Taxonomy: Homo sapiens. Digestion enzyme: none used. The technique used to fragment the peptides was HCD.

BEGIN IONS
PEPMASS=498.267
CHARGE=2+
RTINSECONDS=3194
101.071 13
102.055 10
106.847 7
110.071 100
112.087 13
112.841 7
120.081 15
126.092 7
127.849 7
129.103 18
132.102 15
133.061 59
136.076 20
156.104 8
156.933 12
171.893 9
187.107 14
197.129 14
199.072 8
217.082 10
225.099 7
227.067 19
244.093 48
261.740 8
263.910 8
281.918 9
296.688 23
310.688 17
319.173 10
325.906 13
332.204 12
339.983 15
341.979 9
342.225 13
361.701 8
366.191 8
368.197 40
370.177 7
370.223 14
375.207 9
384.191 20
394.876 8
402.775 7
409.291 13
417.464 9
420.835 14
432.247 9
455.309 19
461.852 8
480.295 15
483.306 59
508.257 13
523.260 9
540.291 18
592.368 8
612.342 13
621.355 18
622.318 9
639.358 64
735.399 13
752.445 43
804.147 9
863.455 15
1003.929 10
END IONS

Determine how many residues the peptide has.
It has 8 residues.

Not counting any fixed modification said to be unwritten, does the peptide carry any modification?
Modifications to report: none.

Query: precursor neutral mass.
It is 994.519 Da, since (m/z − 1.00728) × 2 gives that value.

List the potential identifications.
DQIVRHDL
Probability correct: 99%

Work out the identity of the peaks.
Q immonium = 101.07; H immonium = 110.07; R-NH3 immonium = 112.09; y1 = 132.10; b2-NH3 = 227.07; b2 = 244.09; b6^2+ = 375.21; y3 = 384.19; y7-NH3^2+ = 432.25; y4-NH3 = 523.26; y4 = 540.29; b5 = 612.34; y5-H2O = 621.36; y5 = 639.36; y6 = 752.45

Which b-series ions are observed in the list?
b2, b5 and b6.

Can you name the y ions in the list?
y1, y3, y4, y5 and y6.

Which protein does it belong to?
UDP-glucose:glycoprotein glucosyltransferase 2 (UGGT2, Q9NYU1), residues 1335 to 1342.